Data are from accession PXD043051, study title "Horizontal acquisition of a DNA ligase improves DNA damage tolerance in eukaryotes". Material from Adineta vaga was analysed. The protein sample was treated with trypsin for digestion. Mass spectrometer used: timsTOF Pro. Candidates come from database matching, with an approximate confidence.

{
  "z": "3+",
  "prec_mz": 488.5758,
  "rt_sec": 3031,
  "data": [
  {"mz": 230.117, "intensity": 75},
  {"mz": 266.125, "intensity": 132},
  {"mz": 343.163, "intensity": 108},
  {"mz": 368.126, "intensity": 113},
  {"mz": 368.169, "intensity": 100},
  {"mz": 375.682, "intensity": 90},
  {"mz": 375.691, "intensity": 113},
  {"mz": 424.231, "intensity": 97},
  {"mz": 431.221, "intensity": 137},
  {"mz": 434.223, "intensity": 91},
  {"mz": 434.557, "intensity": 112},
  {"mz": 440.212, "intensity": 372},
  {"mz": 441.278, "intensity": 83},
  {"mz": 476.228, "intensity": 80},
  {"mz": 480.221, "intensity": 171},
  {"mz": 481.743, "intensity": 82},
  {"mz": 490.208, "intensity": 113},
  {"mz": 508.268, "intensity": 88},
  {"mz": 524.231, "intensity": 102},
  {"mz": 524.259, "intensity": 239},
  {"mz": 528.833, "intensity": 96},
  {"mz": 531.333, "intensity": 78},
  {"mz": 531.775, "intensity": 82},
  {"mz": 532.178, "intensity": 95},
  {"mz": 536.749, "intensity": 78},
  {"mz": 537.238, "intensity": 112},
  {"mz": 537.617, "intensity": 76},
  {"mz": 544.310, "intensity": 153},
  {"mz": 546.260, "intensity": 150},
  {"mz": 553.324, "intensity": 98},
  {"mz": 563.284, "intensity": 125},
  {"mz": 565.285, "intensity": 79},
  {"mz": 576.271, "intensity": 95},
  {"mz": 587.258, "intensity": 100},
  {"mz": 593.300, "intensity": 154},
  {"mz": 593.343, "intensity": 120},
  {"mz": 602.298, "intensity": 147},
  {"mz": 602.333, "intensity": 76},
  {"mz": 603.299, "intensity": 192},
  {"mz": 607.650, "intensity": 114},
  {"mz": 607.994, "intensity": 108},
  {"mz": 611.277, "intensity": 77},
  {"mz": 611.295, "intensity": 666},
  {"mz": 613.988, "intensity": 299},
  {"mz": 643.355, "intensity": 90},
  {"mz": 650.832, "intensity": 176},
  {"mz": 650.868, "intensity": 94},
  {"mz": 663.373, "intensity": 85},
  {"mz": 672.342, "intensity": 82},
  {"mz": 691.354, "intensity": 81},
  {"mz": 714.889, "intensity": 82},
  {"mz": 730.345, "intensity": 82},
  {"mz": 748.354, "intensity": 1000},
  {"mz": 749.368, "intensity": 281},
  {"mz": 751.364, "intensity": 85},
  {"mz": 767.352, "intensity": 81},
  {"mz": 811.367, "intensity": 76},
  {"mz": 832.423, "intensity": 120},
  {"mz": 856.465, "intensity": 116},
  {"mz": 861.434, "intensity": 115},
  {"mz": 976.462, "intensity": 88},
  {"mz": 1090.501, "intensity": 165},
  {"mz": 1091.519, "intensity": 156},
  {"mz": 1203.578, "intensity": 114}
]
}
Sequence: YPLNDIHSWYR, 0.99
Mods: none
Molecular formula: C69H94N18O18
Share of listed intensity explained: 43%
Backbone bonds with an ion: 8 of 10
Order not fixed by the main ion series: W9-R11
Identified fragments: internal LND at 343.163; y(6)++ at 431.221; internal PLND at 440.212; y(7)-NH3++ at 480.221; y(3) at 524.259; y(8)-H2O++ at 536.749; y(8)-NH3++ at 537.238; y(9)-H2O++ at 593.300; y(9)++ at 602.298; y(4) at 611.295; y(10)++ at 650.832; y(5)-H2O at 730.345; y(5) at 748.354; y(6) at 861.434; y(7) at 976.462; y(8) at 1090.501; y(9) at 1203.578